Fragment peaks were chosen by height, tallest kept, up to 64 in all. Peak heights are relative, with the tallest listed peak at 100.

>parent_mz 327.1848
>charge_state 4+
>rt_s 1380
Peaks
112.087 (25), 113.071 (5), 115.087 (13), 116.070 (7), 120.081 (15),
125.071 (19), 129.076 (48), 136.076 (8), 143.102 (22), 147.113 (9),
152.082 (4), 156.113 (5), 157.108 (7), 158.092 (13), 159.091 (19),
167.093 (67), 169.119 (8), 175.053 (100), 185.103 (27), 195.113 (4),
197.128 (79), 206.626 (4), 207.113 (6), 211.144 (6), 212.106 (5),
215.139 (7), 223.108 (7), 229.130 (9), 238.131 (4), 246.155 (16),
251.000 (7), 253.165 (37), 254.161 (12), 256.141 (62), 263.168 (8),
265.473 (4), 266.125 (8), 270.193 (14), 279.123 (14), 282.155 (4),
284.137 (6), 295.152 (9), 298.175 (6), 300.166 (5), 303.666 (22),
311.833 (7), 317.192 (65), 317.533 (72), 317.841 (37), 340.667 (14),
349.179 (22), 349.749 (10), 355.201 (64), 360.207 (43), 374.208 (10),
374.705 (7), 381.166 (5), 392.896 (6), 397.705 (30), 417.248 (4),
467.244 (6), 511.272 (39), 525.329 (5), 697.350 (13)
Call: EILRPWH(+57.02)AAR (moderate)
Annotated peaks: 246.16 is y2, 317.19 is y3, 511.27 is y4, 256.14 is y4²⁺, 697.35 is y5, 349.18 is y5²⁺, 397.71 is y6²⁺, 265.47 is y6³⁺, 355.20 is y8³⁺, 392.90 is y9³⁺, 157.11 is y1-H2O, 158.09 is y1-NH3, 229.13 is y2-NH3, 300.17 is y3-NH3, 340.67 is y5-NH3²⁺, 467.24 is y7-NH3²⁺, 215.14 is a2, 112.09 is Imm-R-NH3, 159.09 is Imm-W

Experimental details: Species of origin: Homo sapiens. enzyme=trypsin. For these measurements the instrument was Q Exactive.